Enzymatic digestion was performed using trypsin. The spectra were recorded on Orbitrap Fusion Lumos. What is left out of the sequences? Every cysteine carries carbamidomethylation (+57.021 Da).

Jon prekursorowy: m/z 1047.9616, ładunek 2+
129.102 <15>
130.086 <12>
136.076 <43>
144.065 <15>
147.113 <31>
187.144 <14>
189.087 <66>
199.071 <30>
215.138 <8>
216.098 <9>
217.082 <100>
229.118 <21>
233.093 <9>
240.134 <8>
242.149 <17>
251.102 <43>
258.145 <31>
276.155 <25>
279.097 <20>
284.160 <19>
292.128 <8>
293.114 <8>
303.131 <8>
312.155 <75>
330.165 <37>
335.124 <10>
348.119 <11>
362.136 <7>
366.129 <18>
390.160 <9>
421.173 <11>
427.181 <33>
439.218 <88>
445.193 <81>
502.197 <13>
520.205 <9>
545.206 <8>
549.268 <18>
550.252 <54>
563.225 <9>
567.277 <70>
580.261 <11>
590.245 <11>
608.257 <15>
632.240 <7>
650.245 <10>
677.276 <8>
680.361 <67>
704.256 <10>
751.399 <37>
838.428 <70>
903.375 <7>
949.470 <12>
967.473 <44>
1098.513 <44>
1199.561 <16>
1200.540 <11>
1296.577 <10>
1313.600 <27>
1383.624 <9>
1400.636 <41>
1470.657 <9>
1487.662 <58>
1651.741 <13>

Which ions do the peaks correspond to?
y1 = 147.113 | y2 = 276.155 | y3 = 439.218 | y4 = 567.277 | y5 = 680.361 | y6 = 751.399 | y7 = 838.428 | y8 = 967.473 | y9 = 1098.513 | y10 = 1199.561 | y11 = 1313.600 | y12 = 1400.636 | y13 = 1487.662 | b2 = 217.082 | b3 = 330.165 | b4 = 445.193 | b5 = 608.257 | y1-H2O = 129.102 | y1-NH3 = 130.086 | y2-H2O = 258.145 | y4-H2O = 549.268 | y4-NH3 = 550.252 | y8-H2O = 949.470 | y11-NH3 = 1296.577 | b2-H2O = 199.071 | b3-H2O = 312.155 | b4-H2O = 427.181 | b5-H2O = 590.245 | b6-H2O = 677.276 | a2 = 189.087 | a5 = 580.261 | int TL-CO = 187.144 | int TL = 215.138 | int NT = 216.098 | int LD = 229.118 | int TM = 233.093 | int LQ = 242.149 | int YS = 251.102 | int DY = 279.097 | int QY = 292.128 | int YE = 293.114 | int SNT = 303.131 | int MES = 348.119 | int TME = 362.136 | int DYS = 366.129 | int SSNT = 390.160 | int QYE = 421.173 | Y immonium = 136.076

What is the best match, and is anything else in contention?
#1 DTLDYSSNTMESALQYEK, probability 99%